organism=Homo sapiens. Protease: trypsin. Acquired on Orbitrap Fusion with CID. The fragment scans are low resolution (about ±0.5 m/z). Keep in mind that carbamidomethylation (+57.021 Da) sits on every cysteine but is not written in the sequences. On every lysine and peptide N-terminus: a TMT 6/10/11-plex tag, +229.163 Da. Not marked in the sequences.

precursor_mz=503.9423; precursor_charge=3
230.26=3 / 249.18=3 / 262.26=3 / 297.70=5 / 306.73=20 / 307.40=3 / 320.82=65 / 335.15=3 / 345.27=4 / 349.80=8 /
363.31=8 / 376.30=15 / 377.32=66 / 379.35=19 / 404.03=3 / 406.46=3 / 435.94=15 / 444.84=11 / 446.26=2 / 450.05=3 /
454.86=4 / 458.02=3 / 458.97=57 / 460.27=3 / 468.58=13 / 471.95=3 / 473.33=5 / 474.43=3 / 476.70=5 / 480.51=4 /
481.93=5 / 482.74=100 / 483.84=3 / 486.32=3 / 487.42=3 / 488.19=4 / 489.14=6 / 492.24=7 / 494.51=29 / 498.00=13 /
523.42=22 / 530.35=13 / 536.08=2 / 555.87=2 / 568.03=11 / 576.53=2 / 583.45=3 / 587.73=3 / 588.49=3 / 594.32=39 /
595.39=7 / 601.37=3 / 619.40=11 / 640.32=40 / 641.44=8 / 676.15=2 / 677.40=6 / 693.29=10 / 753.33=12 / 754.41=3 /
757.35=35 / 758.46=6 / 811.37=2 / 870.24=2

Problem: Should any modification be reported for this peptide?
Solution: Yep: oxidation on M8.

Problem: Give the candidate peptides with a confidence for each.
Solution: {"DTGHIYAM[Oxidation]K": 0.99}

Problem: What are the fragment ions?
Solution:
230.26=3 none / 249.18=3 none / 262.26=3 none / 297.70=5 none / 306.73=20 none / 307.40=3 none / 320.82=65 b4++ / 335.15=3 none / 345.27=4 b1+ / 349.80=8 none /
363.31=8 none / 376.30=15 y1+ / 377.32=66 b5++ / 379.35=19 y4++ / 404.03=3 none / 406.46=3 none / 435.94=15 y5++ / 444.84=11 none / 446.26=2 b2+ / 450.05=3 none /
454.86=4 none / 458.02=3 none / 458.97=57 b6++ / 460.27=3 none / 468.58=13 none / 471.95=3 none / 473.33=5 none / 474.43=3 none / 476.70=5 none / 480.51=4 none /
481.93=5 none / 482.74=100 none / 483.84=3 none / 486.32=3 none / 487.42=3 none / 488.19=4 none / 489.14=6 none / 492.24=7 none / 494.51=29 b7++ / 498.00=13 precursor-H2O+++ /
523.42=22 y2+ / 530.35=13 none / 536.08=2 none / 555.87=2 none / 568.03=11 b8++ / 576.53=2 none / 583.45=3 y8++ / 587.73=3 none / 588.49=3 none / 594.32=39 y3+ /
595.39=7 y3+ M+1 / 601.37=3 none / 619.40=11 none / 640.32=40 b4+ / 641.44=8 b4+ M+1 / 676.15=2 none / 677.40=6 none / 693.29=10 none / 753.33=12 b5+ / 754.41=3 b5+ M+1 /
757.35=35 y4+ / 758.46=6 y4+ M+1 / 811.37=2 none / 870.24=2 none

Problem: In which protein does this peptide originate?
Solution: Serine/threonine-protein kinase 38-like (STK38L, Q9Y2H1), residues 111 to 119.

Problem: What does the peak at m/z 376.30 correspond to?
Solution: Ion y1+ is the peak at m/z 376.30: the last residue (K), charge 1+.

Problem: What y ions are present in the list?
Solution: y1, y2, y3, y4, y5 and y8.